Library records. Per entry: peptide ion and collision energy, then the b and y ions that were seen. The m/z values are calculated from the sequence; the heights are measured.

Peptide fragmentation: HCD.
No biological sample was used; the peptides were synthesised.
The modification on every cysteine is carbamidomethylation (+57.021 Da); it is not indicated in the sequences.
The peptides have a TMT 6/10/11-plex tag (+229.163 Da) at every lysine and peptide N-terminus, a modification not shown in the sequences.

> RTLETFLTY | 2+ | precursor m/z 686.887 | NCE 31
182.08	200	y1+
283.13	416	y2+
365.23	100	b4++
386.27	17	b1+
415.75	166	b5++
489.28	733	b6++
545.83	999	b7++
596.35	649	b8++
600.40	17	b3+
729.45	83	b4+
830.49	100	b5+
977.56	366	b6+
1090.65	300	b7+
1191.69	50	b8+

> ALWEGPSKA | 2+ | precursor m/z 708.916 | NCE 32
301.21	659	b1+
414.29	809	b2+
447.31	100	y2+
534.34	30	y3+
600.37	460	b3+
631.40	320	y4+
664.39	450	b8++
688.42	999	y5+
729.41	729	b4+
786.43	230	b5+
817.46	420	y6+
970.52	40	b7+
1003.54	490	y7+
1116.63	310	y8+

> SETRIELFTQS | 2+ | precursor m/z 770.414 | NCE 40
106.05	97	y1+
234.11	171	y2+
317.20	207	b1+
408.74	110	b5++
446.24	463	b2+
473.26	999	b6++
529.81	317	b7++
547.29	134	b3+
603.34	341	b8++
653.86	256	b9++
703.39	158	b4+
717.89	219	b10++
945.52	329	b6+
1058.60	158	b7+
1094.58	256	y9+
1205.67	85	b8+

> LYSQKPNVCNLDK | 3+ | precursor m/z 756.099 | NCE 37
343.25	480	b1+
376.28	999	y1+
491.30	240	y2+
506.32	240	b2+
539.84	480	b5++
588.36	40	b6++
593.35	140	b3+
594.82	20	y8++
604.39	140	y3+
645.38	460	b7++
694.92	140	b8++
718.43	200	y4+
721.41	180	b4+
773.44	120	y9++
774.93	60	b9++
831.96	160	b10++
837.47	60	y10++
878.46	320	y5+
880.99	140	y11++
888.50	80	b11++
946.01	220	b12++
962.52	220	y12++
977.53	140	y6+
1078.67	120	b5+
1091.57	60	y7+
1188.62	559	y8+
1289.76	40	b7+

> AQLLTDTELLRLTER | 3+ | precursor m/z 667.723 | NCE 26
175.12	350	y1+
301.21	50	b1+
304.16	20	y2+
337.70	10	y5++
405.21	30	y3+
429.27	40	b2+
450.78	170	y7++
518.29	40	y4+
542.35	30	b3+
565.83	999	y9++
623.34	20	y10++
655.43	50	b4+
673.87	20	y11++
730.41	20	y12++
742.44	40	b11++
756.48	10	b5+
786.95	20	y13++
798.98	10	b12++
849.50	20	b13++
850.98	30	y14++
871.51	180	b6+
914.02	200	b14++
972.56	10	b7+
1101.60	20	b8+

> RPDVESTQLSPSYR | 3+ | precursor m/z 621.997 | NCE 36
175.12	210	y1+
193.64	40	b1++
261.64	80	y4++
299.68	999	b3++
305.15	20	y5++
338.18	30	y2+
349.21	50	b4++
386.27	40	b1+
413.73	270	b5++
425.21	50	y3+
457.25	130	b6++
507.77	120	b7++
522.27	410	y4+
571.80	539	b8++
598.35	70	b3+
609.30	559	y5+
628.35	210	b9++
671.86	230	b10++
697.42	20	b4+
722.38	430	y6+
763.90	50	b12++
826.46	70	b5+
845.44	40	b13++
850.44	190	y7+
913.49	40	b6+
951.49	110	y8+
1014.54	60	b7+
1038.52	170	y9+
1142.60	100	b8+
1167.56	70	y10+
1255.68	20	b9+
1266.63	220	y11+
1342.72	20	b10+
1478.71	30	y13+

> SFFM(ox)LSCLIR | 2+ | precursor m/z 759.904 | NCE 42
175.12	999	y1+
288.20	140	y2+
317.20	679	b1+
401.29	130	y3+
464.27	589	b2+
561.32	140	y4+
611.34	500	b3+
648.35	160	y5+
758.37	140	b4+
761.43	160	y6+
958.49	50	b6+
1055.54	70	y8+

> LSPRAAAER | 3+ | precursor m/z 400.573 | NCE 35
175.12	999	y1+
259.14	20	y5++
304.16	140	y2+
337.19	10	y6++
342.22	190	b4++
343.25	170	b1+
375.20	200	y3+
385.72	100	y7++
413.26	80	b6++
429.23	120	y8++
430.29	509	b2+
446.24	240	y4+
448.78	240	b7++
513.30	490	b8++
517.27	410	y5+

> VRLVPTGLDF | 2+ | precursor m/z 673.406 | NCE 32
166.09	80	y1+
281.11	140	y2+
329.24	10	b1+
397.78	30	b5++
448.30	30	b6++
476.81	130	b7++
485.34	20	b2+
533.35	190	b8++
590.87	999	b9++
598.42	20	b3+
649.32	100	y6+
697.49	110	b4+
895.59	20	b6+
952.61	70	b7+
1065.70	50	b8+
1180.73	30	b9+

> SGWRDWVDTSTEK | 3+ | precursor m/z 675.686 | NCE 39
317.20	221	b1+
358.71	151	b4++
374.22	290	b2+
376.28	999	y1+
416.22	674	b5++
505.32	337	y2+
509.26	128	b6++
558.79	46	b7++
560.30	267	b3+
606.37	267	y3+
616.31	372	b8++
666.83	70	b9++
693.40	244	y4+
794.45	372	y5+
909.47	267	y6+
1017.51	70	b6+
1194.62	128	y8+
1231.61	128	b8+

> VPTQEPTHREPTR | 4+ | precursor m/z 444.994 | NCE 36
175.12	150	y1+
329.24	999	b1+
329.69	20	y5++
331.85	40	y8+++
373.22	170	y3+
398.21	100	y6++
426.29	20	b2+
448.74	140	y7++
497.26	819	y8++
502.26	60	y4+
527.34	190	b3+
561.79	150	y9++
625.82	80	y10++
655.40	100	b4+
676.34	20	y11++
784.44	20	b5+

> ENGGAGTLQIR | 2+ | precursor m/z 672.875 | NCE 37
175.12	999	y1+
288.20	130	y2+
359.21	559	b1+
416.26	50	y3+
473.26	150	b2+
529.35	50	y4+
530.28	120	b3+
587.30	200	b4+
658.34	190	b5+
687.41	90	y6+
715.36	330	b6+
815.47	70	y8+
816.40	659	b7+
872.49	310	y9+
929.49	350	b8+
986.54	500	y10+
1057.55	400	b9+

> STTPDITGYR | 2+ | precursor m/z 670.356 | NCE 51
175.12	999	y1+
317.20	579	b1+
338.18	80	y2+
395.20	160	y3+
418.25	509	b2+
496.25	120	y4+
519.30	579	b3+
609.34	390	y5+
731.38	869	b5+
821.42	80	y7+

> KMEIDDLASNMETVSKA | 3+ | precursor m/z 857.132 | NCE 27
447.31	270	y2+
534.34	999	y3+
538.31	509	b5++
595.83	699	b6++
633.41	240	y4+
652.37	559	b7++
687.89	929	b8++
731.40	519	b9++
734.46	749	y5+
788.43	979	b10++
853.95	719	b11++
863.50	769	y6+
918.47	939	b12++
968.99	390	b13++
994.54	220	y7+
1018.53	260	b14++
1108.59	240	y8+
1195.62	310	y9+